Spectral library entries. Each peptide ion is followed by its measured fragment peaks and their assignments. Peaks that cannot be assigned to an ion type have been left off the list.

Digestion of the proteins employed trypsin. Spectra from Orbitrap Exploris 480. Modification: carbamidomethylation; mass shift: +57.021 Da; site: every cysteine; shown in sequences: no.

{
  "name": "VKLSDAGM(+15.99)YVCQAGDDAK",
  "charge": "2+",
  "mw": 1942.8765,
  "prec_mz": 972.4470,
  "peaks": {"129.102": [100, "y1-H2O+"],"864.348": [29, "y8+"],"147.113": [25, "y1+"],"940.447": [21, "precursor-CH4SO++"],"218.149": [21, "y2+"],"228.170": [19, "b2+"],"963.428": [18, "y9+"],"576.259": [17, "y6+"],"1126.485": [16, "y10+"],"505.223": [15, "y5+"],"1266.540": [14, "y12-CH4SO+"],"341.255": [13, "b3+"],"104.053": [11, "immonium M"],"1330.547": [11, "y12+"],"130.086": [11, "y1-NH3+"],"333.176": [9, "y3+"],"1603.634": [9, "y15+"],"543.316": [9, "b5+"],"133.043": [8, "immonium C(cam)"],"1080.526": [8, "b10+"],"1401.581": [8, "y13+"],"323.244": [7, "b3-H2O+"],"1716.740": [7, "y16+"]}
}
Reliability: high, 99%

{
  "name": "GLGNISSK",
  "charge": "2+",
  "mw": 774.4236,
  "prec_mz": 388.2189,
  "peaks": {"143.118": [100, "a2+"],"605.324": [52, "y6+"],"321.176": [21, "y3+"],"171.112": [16, "b2+"],"129.102": [11, "y1-H2O+"],"234.145": [10, "y2+"],"172.071": [8, "internal-GN"],"147.113": [7, "y1+"],"285.156": [7, "internal-LGN"],"434.262": [6, "y4+"],"548.303": [4, "y5+"],"130.086": [3, "y1-NH3+"],"372.186": [3, "internal-GNIS"],"228.134": [3, "b3+"],"587.315": [2, "y6-H2O+"],"379.215": [2, "precursor-H2O++"],"216.134": [2, "y2-H2O+"],"303.167": [2, "y6++"],"201.124": [1, "internal-IS"],"531.277": [1, "y5-NH3+"],"200.140": [1, "a3+"]}
}
Reliability: high, 99%

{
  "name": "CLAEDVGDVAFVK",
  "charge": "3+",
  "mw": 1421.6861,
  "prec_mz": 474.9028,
  "peaks": {"246.127": [100, "a2+"],"589.225": [72, "b5+"],"274.122": [66, "b2+"],"345.158": [65, "b3+"],"735.401": [63, "y7+"],"464.286": [54, "y4+"],"147.113": [44, "y1+"],"120.081": [44, "immonium F"],"563.356": [39, "y5+"],"129.102": [36, "y1-H2O+"],"246.179": [35, "y2+"],"393.250": [27, "y3+"],"130.086": [21, "y1-NH3+"],"678.382": [21, "y6+"],"272.123": [20, "internal-DVG"],"187.107": [20, "internal-DV-CO"],"219.113": [20, "internal-AF"],"318.182": [15, "internal-VAF"],"343.159": [15, "internal-GDVA"],"316.113": [14, "internal-AED"],"133.043": [12, "a1+"],"286.139": [11, "internal-DVA"],"197.128": [11, "y3++"],"173.056": [10, "internal-GD"],"215.102": [10, "internal-DV"],"201.087": [8, "internal-AE"],"145.061": [7, "internal-GD-CO"],"102.055": [7, "immonium E"],"191.118": [7, "internal-AF-CO"],"571.216": [7, "b5-H2O+"]}
}
Reliability: high, 99%